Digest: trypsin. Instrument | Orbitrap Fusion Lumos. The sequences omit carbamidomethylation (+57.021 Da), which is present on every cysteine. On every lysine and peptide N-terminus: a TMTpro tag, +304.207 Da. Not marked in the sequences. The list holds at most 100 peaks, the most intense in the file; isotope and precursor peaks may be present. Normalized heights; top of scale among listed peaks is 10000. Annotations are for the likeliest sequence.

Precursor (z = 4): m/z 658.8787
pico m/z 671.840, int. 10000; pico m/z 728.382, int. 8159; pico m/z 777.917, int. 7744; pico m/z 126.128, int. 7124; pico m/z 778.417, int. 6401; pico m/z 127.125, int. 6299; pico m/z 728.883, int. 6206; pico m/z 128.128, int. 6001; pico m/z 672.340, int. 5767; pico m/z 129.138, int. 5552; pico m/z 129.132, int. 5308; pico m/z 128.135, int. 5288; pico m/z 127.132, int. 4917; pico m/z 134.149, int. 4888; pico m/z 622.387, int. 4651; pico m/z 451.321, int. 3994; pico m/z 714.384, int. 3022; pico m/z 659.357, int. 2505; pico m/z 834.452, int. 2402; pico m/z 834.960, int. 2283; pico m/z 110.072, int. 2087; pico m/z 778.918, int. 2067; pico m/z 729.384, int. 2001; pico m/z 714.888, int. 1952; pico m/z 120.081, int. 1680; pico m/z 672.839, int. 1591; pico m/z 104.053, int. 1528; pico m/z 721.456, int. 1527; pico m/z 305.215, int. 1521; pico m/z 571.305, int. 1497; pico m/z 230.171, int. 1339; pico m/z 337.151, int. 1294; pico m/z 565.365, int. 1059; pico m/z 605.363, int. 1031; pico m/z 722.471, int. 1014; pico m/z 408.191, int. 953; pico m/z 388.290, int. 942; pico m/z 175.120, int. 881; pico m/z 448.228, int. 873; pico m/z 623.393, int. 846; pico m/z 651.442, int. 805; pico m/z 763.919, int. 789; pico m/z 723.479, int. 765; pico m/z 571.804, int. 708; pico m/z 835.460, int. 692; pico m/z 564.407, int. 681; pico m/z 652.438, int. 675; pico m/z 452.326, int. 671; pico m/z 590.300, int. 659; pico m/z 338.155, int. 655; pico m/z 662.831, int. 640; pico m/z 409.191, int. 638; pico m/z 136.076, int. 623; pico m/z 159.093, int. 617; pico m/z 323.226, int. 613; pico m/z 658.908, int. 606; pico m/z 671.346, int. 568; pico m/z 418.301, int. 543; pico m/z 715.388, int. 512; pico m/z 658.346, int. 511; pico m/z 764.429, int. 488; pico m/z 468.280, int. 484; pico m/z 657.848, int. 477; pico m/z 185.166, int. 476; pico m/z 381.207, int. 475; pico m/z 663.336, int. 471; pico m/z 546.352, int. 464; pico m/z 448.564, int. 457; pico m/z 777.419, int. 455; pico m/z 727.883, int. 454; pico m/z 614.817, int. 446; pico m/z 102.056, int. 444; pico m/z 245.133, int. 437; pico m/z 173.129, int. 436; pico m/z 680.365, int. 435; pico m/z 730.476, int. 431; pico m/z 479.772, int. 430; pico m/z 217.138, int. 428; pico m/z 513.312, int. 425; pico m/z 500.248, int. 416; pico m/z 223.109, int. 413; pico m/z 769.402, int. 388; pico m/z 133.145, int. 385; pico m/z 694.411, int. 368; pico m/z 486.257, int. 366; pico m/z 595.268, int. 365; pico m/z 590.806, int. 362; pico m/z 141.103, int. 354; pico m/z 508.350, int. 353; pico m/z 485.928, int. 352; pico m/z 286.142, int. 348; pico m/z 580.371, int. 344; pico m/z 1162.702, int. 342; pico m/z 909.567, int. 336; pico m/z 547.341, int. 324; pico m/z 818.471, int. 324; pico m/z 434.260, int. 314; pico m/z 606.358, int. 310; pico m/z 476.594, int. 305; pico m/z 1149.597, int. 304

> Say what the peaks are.
immonium E at 102.056, immonium M at 104.053, immonium H at 110.072, reporter at 126.128, reporter at 127.125, reporter at 127.132, reporter at 128.128, reporter at 128.135, reporter at 129.132, reporter at 129.138, reporter at 133.145, reporter at 134.149, int. IM-CO at 217.138, int. IM at 245.133, cleaved tag at 305.215, b(7)+++ at 381.207, b(1)+ at 434.260, b(9)+++ at 448.228, b(9)+++ iso1 at 448.564, y(1)+ at 451.321, y(1)+ iso1 at 452.326, b(10)+++ at 485.928, b(2)+ at 547.341, y(2)+ at 565.365, b(7)++ at 571.305, b(7)++ iso1 at 571.804, y(3)-NH3+ at 605.363, b(8)++ at 614.817, y(3)+ at 622.387, y(3)+ iso1 at 623.393, b(9)-H2O++ at 662.831, b(9)-H2O++ iso1 at 663.336, b(9)++ at 671.840, b(9)++ iso1 at 672.340, b(9)++ iso2 at 672.839, y(4)+ at 721.456, b(10)++ at 728.382, b(10)++ iso1 at 728.883, b(10)++ iso2 at 729.384, b(11)-NH3++ at 769.402, b(11)++ at 777.917, b(11)++ iso1 at 778.417, b(11)++ iso2 at 778.918, b(4)+ at 818.471, b(12)++ at 834.452, b(12)++ iso1 at 834.960, b(12)++ iso2 at 835.460

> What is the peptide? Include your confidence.
ELRDHADSNIVIMLVGNK (99%)

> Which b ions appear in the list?
b1, b2, b4, b7, b8, b9, b10, b11 and b12.

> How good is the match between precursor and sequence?
The calculated m/z equals 658.8739; accordingly, the error equals +7.3 ppm.

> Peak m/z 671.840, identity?
m/z 671.840, ion b(9)++, the first 9 residues (ELRDHADSN), charge 2+.

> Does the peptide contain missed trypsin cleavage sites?
Count: 1. Location: after R3.